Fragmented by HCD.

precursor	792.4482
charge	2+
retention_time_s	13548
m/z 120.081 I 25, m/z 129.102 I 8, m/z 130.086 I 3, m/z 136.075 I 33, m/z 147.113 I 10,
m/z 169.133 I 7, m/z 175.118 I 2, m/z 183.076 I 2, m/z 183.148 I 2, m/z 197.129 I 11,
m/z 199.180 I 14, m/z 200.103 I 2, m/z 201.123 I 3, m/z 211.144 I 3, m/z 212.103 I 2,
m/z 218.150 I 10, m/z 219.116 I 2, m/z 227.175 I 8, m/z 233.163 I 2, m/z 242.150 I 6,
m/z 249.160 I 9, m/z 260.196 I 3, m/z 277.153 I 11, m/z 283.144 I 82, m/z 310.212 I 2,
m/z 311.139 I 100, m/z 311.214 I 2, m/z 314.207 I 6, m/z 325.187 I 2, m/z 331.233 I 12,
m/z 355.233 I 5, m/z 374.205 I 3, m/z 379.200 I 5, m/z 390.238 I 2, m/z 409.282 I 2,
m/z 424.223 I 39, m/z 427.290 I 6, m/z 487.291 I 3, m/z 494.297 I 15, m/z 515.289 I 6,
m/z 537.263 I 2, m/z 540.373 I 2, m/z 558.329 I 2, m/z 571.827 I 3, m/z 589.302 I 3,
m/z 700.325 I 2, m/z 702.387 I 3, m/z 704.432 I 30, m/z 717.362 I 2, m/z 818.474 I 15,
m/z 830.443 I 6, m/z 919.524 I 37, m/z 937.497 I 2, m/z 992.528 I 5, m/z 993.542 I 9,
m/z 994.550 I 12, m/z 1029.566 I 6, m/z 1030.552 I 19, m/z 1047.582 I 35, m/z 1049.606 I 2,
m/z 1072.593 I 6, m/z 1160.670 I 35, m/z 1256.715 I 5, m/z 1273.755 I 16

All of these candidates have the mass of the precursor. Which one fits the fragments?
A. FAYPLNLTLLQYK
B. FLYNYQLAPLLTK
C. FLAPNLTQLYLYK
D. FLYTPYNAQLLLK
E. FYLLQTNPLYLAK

Choice E, FYLLQTNPLYLAK.

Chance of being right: 99%
Fragment matches: y1+ = 147.113, y2+ = 218.150, y3+ = 331.233, y4+ = 494.297, y6+ = 704.432, y7+ = 818.474, y8+ = 919.524, y9+ = 1047.582, y10+ = 1160.670, y11+ = 1273.755, b2+ = 311.139, b3+ = 424.223, y1-H2O+ = 129.102, y1-NH3+ = 130.086, y2-NH3+ = 201.123, y3-NH3+ = 314.207, y9-H2O+ = 1029.566, y9-NH3+ = 1030.552, y9-H2O++ = 515.289, y10-H2O++ = 571.827, y11-NH3+ = 1256.715, a2+ = 283.144, int. PL-CO = 183.148, int. LL-CO = 199.180, int. PL = 211.144, int. NP = 212.103, int. LL = 227.175, int. LQ = 242.150, int. YL-CO = 249.160, int. YL = 277.153, int. NPL = 325.187, int. LLQ = 355.233, int. PLY = 374.205, int. YLL = 390.238, int. PLYL = 487.291, int. PLYLA = 558.329, immonium F = 120.081, immonium Y = 136.075